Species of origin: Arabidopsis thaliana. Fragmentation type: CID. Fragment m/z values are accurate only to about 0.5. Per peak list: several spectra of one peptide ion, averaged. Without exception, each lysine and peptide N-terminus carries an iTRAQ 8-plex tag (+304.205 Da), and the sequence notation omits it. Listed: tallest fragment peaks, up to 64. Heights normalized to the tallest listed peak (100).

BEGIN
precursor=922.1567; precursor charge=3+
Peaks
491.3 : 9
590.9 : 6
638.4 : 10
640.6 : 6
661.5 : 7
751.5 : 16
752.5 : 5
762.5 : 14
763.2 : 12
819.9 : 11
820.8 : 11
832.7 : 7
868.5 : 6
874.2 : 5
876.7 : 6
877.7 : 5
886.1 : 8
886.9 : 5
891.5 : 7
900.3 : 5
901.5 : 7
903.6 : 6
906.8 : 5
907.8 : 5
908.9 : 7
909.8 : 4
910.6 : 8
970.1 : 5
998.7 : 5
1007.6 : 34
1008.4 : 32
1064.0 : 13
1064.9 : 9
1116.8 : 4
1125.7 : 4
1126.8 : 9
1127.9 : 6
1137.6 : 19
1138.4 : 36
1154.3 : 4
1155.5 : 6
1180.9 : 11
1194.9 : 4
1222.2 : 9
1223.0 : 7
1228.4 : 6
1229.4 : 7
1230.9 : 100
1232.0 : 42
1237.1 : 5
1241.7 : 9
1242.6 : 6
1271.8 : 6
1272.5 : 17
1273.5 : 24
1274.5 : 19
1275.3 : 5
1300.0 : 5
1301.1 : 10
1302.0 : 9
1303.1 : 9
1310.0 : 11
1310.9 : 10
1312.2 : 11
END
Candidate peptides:
  WFLPYDDTLESKQATWR [0.99]
Formula: C115[13C]14H190N30[15N]2O35 | Backbone bonds with an ion: 9 of 16 | Source protein: Myrosinase 2 (TGG2, Q9C5C2) | Position in protein: 290-306 | Residues the ladder does not order: P4-D6, T8-L9, S11-K12, A14-R17
Fragment assignments:
1007.6: y14(2+)
1137.6: y16(2+)
751.5: b3
762.5: y10(2+)
1064.0: y15(2+)
819.9: y11(2+)
1310.0: y8
1180.9: y7
1310.9: y8 13C
638.4: b2
1241.7: b7
491.3: b1
1126.8: b6
661.5: y5
1127.9: b6 13C
1242.6: b7 13C
752.5: b3 13C
1116.8: b13(2+)